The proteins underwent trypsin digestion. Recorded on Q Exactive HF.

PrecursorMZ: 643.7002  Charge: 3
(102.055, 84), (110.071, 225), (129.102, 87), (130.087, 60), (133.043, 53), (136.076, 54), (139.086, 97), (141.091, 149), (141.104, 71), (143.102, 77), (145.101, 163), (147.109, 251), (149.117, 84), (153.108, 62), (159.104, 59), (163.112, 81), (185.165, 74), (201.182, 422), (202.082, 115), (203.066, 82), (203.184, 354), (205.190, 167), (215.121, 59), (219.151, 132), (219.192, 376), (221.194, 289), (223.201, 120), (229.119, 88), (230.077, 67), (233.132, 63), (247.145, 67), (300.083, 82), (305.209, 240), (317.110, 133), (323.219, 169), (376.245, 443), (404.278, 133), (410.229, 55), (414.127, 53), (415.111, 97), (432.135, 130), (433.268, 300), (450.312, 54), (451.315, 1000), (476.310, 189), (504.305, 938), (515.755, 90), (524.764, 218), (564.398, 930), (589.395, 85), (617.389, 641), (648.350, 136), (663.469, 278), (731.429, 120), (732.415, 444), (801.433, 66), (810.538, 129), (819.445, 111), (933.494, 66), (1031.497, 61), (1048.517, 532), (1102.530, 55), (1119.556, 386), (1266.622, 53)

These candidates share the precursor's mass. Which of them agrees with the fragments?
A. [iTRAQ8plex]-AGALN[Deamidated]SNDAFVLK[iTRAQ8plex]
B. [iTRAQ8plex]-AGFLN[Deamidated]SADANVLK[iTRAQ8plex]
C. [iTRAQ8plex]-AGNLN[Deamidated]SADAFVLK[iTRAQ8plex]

Answer: A
Matched b and y ions per candidate: 14 for A, 6 for B and 10 for C.

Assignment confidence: near certain
Fragment assignments:
451.315 y1
504.305 b3
564.398 y2
617.389 b4
1048.517 b8
732.415 b5
376.245 b1
1119.556 b9
433.268 b2
663.469 y3
305.209 cleaved tag
476.310 a3
317.110 int N[Deamidated]SN
432.135 int N[Deamidated]SND
810.538 y4
202.082 int SN
819.445 b6
229.119 int LN[Deamidated]
589.395 a4
203.066 int N[Deamidated]S
230.077 int ND
247.145 int FV
933.494 b7
801.433 b6-H2O
1031.497 b8-NH3
1102.530 b9-NH3
1266.622 b10